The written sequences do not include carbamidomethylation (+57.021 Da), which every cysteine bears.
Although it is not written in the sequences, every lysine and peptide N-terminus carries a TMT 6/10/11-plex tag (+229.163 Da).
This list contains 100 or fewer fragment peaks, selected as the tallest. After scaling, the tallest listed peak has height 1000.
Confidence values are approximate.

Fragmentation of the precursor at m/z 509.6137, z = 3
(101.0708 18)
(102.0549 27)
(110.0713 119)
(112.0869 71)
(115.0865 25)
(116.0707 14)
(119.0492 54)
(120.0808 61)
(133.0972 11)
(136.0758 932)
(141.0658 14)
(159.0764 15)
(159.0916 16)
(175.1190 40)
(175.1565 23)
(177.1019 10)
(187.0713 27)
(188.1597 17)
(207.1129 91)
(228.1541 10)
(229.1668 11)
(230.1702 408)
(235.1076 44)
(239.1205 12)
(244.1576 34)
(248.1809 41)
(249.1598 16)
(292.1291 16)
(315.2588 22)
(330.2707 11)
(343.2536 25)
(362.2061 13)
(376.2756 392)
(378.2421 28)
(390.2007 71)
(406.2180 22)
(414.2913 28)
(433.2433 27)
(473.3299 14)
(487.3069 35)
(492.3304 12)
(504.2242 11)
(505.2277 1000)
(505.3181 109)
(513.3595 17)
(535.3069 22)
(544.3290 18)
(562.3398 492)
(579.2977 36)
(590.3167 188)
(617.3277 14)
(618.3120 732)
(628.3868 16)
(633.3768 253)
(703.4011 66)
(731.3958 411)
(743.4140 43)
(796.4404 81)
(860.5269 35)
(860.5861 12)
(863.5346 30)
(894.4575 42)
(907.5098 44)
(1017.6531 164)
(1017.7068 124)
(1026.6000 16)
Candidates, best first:
1) CDIIYAGEK	99%
Elemental formula: C62[13C]8H113N13[15N]2O20S; Calculated mass: 1525.8216 Da; Precursor error: -1.5 ppm; Protein's organism: Homo sapiens; Neutral mass: 1525.819 Da; Cleavage: one end was not made by the enzyme; Order not shown by the fragments: none
Identified fragments: [(376.28, "y1"), (505.32, "y2"), (562.34, "y3"), (633.38, "y4"), (796.44, "y5"), (390.20, "b1"), (505.23, "b2"), (618.31, "b3"), (731.40, "b4"), (894.46, "b5"), (487.31, "y2-H2O"), (244.16, "y2-H2O 2+"), (544.33, "y3-H2O"), (362.21, "a1"), (590.32, "a3"), (703.40, "a4"), (159.08, "internal GE-CO"), (187.07, "internal GE"), (207.11, "internal YA-CO"), (235.11, "internal YA"), (292.13, "internal YAG"), (102.05, "Imm-E"), (136.08, "Imm-Y"), (230.17, "cleaved tag")]

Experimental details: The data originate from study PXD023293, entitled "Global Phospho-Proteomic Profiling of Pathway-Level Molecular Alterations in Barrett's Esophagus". Sample organism: Homo sapiens. Sample conditions: material: esophageal biopsy; multiplexed: Barrett's esophagus, paired adjacent normal and non-Barrett's control biopsies. Digestion protease: trypsin. Acquisition was done on Q Exactive HF-X. Where isotope peaks gave a fragment's charge, it was converted to its singly charged m/z.